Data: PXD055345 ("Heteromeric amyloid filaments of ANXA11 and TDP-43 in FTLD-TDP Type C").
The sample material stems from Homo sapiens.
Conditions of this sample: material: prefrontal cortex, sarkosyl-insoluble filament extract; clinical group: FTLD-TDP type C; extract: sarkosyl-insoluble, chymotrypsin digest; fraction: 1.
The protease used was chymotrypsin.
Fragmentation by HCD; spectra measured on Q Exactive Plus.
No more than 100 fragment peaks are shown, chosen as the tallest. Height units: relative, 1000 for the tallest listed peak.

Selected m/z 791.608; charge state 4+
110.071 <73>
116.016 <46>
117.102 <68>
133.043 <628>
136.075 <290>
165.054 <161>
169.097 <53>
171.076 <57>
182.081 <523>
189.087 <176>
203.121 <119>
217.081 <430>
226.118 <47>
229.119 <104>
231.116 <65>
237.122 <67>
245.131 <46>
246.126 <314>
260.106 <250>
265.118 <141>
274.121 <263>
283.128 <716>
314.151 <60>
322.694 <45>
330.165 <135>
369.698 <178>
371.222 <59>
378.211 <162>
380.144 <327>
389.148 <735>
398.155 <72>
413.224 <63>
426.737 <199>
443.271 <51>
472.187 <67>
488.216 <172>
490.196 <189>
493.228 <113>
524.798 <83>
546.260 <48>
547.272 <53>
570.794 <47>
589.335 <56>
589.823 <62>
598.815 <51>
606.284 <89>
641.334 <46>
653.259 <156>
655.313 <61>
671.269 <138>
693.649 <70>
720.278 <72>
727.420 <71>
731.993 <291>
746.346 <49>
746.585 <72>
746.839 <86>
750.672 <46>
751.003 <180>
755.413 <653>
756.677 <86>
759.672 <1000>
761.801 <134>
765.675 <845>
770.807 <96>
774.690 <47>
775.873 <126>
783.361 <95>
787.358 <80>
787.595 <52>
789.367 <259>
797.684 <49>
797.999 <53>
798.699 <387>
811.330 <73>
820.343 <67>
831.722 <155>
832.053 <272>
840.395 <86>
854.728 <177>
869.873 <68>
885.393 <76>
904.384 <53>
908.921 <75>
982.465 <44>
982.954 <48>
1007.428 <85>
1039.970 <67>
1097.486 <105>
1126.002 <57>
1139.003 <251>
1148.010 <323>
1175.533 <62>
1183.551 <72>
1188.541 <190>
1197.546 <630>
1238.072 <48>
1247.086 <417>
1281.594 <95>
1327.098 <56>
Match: SRAKSPQPPVEEEDEHFDDTVVC(cam)LDTY
How sure: 0.99
Calculated mass: 3162.4088 Da; Explained intensity: 72%; Bond coverage: 17 of 26; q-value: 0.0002; Source protein: Heterogeneous nuclear ribonucleoprotein U (HNRNPU, Q00839); Position in protein: 267-293; Species: Homo sapiens; Precursor neutral mass: 3162.403 Da; Residues whose order the peaks leave open: S1-K4, S5-Q7, P9-V10, E11-D14
Assigned peaks: 110.071 (immonium H), 133.043 (immonium C(cam)), 136.075 (immonium Y), 182.081 (y1), 189.087 (DT-CO internal), 217.081 (DT internal), 226.118 (PQ internal), 229.119 (VE internal), 246.126 (C(cam)L-CO internal), 260.106 (VC(cam) internal), 265.118 (y2-H2O), 274.121 (C(cam)L internal), 283.128 (y2), 330.165 (LDT internal), 369.698 (b7-NH3++), 378.211 (b7++), 380.144 (y3-H2O), 389.148 (C(cam)LD internal), 398.155 (y3), 426.737 (b8++), 443.271 (b4), 488.216 (VC(cam)LD internal), 490.196 (C(cam)LDT internal), 493.228 (y4-H2O), 524.798 (b10++), 606.284 (b16+++), 653.259 (y5-H2O), 655.313 (b17+++), 671.269 (y5), 693.649 (b18+++), 727.420 (a7), 731.993 (b19+++), 755.413 (b7), 765.675 (b20+++), 775.873 (b14++), 787.358 (parent-NH3++++), 798.699 (b21+++), 831.722 (b22+++), 832.053 (b22+++ isotope), 840.395 (b15++), 908.921 (b16++), 982.465 (b17++), 1039.970 (b18++), 1097.486 (b19++), 1139.003 (b20-H2O++), 1148.010 (b20++), 1188.541 (b21-H2O++), 1197.546 (b21++), 1238.072 (b22-H2O++), 1247.086 (b22++), 1327.098 (b23++)